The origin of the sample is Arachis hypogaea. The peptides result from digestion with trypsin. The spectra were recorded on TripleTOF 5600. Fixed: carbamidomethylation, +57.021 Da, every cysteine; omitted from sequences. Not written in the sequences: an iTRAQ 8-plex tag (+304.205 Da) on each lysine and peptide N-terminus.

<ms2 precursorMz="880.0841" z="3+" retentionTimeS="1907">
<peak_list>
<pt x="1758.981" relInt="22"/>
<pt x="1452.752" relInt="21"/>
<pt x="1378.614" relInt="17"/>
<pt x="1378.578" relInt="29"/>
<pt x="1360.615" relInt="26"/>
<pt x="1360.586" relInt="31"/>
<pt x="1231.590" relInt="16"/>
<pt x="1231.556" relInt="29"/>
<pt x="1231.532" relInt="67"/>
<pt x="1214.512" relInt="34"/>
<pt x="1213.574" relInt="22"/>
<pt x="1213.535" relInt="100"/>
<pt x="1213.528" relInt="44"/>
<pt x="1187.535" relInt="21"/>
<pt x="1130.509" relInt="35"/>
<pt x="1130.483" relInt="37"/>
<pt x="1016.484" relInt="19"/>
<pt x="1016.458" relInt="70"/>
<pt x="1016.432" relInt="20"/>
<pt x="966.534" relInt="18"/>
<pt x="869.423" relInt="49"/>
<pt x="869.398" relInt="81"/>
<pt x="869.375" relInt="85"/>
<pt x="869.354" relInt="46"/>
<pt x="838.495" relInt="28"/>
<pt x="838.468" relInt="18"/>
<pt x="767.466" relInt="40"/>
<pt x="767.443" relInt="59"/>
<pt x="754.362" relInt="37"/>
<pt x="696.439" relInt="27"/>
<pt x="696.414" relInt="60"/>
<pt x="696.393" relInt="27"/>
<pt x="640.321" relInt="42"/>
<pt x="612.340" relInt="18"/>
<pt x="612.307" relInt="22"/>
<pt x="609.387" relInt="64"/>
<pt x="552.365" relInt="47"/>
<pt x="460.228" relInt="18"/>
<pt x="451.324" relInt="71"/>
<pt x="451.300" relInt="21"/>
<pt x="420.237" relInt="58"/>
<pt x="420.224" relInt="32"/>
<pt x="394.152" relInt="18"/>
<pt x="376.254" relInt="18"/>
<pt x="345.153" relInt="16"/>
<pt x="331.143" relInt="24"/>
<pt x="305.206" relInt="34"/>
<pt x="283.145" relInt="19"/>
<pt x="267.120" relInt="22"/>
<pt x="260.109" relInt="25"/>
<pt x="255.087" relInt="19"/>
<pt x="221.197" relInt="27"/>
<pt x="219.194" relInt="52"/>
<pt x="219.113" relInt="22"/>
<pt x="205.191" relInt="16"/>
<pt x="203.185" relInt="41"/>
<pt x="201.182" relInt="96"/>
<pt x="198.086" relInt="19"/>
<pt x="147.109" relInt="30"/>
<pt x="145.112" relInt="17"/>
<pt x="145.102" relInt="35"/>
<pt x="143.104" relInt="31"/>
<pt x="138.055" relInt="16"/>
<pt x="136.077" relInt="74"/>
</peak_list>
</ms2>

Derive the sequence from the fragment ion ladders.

For the precursor at m/z 880.0841 in charge state 3+, the neutral mass is 2637.230 Da.

y series | from C-terminus | start H2O + H+ (19.018):
y1 451.324: +432.306 = K(+304.21)
y2 552.365: +101.041 = T
y3 609.387: +57.022 = G
y4 696.414: +87.027 = S
y5 767.466: +71.052 = A
y6 838.495: +71.029 = A
y7 966.534: +128.039 = Q
The gap from the last y ion to the whole peptide (MH+) is 1671.70, which corresponds to a gap, not read here

The b series goes from the N-terminus, and its starting value is a proton (1.007):
b1 420.237: +419.230 = D with the terminal +304.21
b3 640.321: +220.084 = perhaps G + Y (order unknown)
b4 754.362: +114.041 = N
b5 869.398: +115.036 = D
b6 1016.458: +147.060 = F
b7 1130.509: +114.051 = N
b8 1231.556: +101.047 = T
b9 1378.614: +147.058 = F

b 1378.614 plus y 966.534 differs from the neutral mass plus two protons by 294.10 = perhaps F + M(+15.99), or M + Y (order unknown)

Combined: D[220.084]NDFNTF[294.10]QAASGTK. These steps give only the mass of each gap.

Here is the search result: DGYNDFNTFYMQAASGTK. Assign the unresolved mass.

220.084 Da is GY, whose residues add up to 220.085.
294.10 Da is YM, whose residues add up to 294.104.
The whole peptide comes to 2637.263 Da, against 2637.230 measured.

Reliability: very high, 99%
Ions assigned: 136.077 = Y immonium, 331.143 = internal MQA, 420.237 = b_1, 451.324 = y_1, 552.365 = y_2, 609.387 = y_3, 612.340 = a_3, 640.321 = b_3, 696.414 = y_4, 754.362 = b_4, 767.466 = y_5, 838.495 = y_6, 869.398 = b_5, 966.534 = y_7, 1016.458 = b_6, 1130.509 = b_7, 1213.535 = b_8-H2O, 1214.512 = b_8-NH3, 1231.556 = b_8, 1360.615 = b_9-H2O, 1378.614 = b_9